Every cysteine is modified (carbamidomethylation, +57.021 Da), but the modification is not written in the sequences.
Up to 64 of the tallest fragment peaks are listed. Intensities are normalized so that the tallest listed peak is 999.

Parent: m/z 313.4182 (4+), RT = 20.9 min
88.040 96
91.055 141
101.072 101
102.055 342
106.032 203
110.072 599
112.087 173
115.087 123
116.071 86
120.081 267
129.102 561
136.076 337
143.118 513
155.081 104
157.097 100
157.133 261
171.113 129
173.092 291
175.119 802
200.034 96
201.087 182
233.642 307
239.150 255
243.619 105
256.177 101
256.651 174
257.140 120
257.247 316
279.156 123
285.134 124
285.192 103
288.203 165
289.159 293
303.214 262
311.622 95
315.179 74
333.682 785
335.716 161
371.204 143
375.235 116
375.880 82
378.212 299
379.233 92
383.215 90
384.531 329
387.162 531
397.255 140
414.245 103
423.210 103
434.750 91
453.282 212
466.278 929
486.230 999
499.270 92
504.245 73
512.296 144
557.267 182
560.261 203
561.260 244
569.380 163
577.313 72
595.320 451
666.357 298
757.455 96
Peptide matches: {"VRDDVAEYKR": 0.99}
Molecular formula: C53H87N17O18
Calculated mass: 1249.6415 Da
Precursor error: +1.8 ppm
Share of listed intensity explained: 59%
Cleavages seen: 9 of 9
Order taken from the database: none
Peak assignments: {"88.040": "imm. D", "102.055": "imm. E", "112.087": "imm. R-NH3", "120.081": "b2-NH3 2+", "136.076": "imm. Y", "143.118": "int VA-CO", "171.113": "int VA", "173.092": "int AE-CO", "175.119": "y1", "201.087": "int AE", "233.642": "y3 2+", "239.150": "b2-NH3", "243.619": "b4 2+", "256.177": "b2", "289.159": "y4-H2O 2+", "303.214": "y2", "333.682": "y5 2+", "371.204": "b3", "383.215": "y6 2+", "384.531": "y9 3+", "387.162": "int RDD", "466.278": "y3", "486.230": "b4", "577.313": "y4-H2O", "595.320": "y4", "666.357": "y5"}

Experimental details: The material is from Homo sapiens. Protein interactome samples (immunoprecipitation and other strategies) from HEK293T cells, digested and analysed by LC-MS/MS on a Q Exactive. The sample: strain: HEK293T; material: cells. The proteins had been digested by trypsin. The fragments were produced by HCD.